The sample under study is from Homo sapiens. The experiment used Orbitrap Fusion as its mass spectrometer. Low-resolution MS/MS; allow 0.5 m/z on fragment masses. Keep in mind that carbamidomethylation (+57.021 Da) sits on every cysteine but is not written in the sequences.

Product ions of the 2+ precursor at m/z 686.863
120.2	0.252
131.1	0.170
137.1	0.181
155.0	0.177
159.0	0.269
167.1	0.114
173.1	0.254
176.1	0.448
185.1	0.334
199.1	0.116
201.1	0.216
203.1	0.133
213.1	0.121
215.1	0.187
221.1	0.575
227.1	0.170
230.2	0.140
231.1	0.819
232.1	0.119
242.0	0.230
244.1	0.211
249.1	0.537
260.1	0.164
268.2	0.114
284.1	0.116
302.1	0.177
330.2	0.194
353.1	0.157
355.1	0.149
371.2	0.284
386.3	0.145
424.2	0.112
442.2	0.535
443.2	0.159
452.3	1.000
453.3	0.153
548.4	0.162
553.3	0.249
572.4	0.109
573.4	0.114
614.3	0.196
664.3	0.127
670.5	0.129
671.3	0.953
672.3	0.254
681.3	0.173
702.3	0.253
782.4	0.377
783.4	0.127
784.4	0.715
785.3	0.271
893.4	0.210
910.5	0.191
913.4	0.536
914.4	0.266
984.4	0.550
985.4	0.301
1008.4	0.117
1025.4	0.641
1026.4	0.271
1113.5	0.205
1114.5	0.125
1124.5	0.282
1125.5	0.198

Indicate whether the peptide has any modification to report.
Yes. Reportable: a heavy SILAC label on K12.

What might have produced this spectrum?
FTVDQTQTPSLK[Label:13C(6)15N(2)] 99%

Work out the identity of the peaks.
y1-H2O+ 137.1
y1+ 155.0
a2+ 221.1
b2-H2O+ 231.1
b2+ 249.1
y2+ 268.2
b3-H2O+ 330.2
y3+ 355.1
y4+ 452.3
y4+ 13C 453.3
y5+ 553.3
y6-NH3+ 664.3
y6+ 681.3
y7+ 782.4
y7+ 13C 783.4
y8-NH3+ or a8+ 893.4
y8+ 910.5
y9+ 1025.4
y9+ 13C 1026.4
y10+ 1124.5
y10+ 13C 1125.5

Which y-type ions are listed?
y1, y2, y3, y4, y5, y6, y7, y8, y9 and y10.

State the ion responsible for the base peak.
m/z 452.3 is identified as y4+, representing the last 4 residues (PSLK), charge 1+.

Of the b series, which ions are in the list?
b2.

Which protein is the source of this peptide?
CLIP-associating protein 2 (CLASP2, O75122), residues 780 to 791.